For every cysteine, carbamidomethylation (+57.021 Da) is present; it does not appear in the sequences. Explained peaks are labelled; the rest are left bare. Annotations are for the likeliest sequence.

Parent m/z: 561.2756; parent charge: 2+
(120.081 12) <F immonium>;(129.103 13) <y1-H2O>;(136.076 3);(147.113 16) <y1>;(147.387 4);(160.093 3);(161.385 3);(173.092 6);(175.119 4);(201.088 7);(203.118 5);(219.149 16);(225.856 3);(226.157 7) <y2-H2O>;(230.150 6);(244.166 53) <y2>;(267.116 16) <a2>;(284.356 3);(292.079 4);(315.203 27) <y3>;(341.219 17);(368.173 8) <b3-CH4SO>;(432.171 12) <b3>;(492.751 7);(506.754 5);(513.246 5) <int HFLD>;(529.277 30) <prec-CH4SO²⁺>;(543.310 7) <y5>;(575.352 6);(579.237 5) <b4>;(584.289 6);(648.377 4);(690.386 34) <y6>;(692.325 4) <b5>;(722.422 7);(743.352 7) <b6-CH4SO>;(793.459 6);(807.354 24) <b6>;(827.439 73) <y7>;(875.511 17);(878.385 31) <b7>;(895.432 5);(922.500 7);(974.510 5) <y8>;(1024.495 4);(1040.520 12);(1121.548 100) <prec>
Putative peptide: M[Oxidation]FHFLDAPK [near certain, 99%]
Formula: C53H76N12O13S
Explained intensity: 74%
Bond coverage: 8 of 8
Precursor neutral mass: 1120.537 Da
Order not shown by the fragments: none

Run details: The study's record names Spodoptera frugiperda and Trichoplusia ni. Experimental condition: strain: High Five; material: cells; extract: tryptic peptides, high pH reversed-phase prefractionated; method: MaxQuant Andromeda peak list, HCD FTMS. Peptides were generated by digestion with trypsin. Charge deconvolution was applied to those fragments whose charge was readable.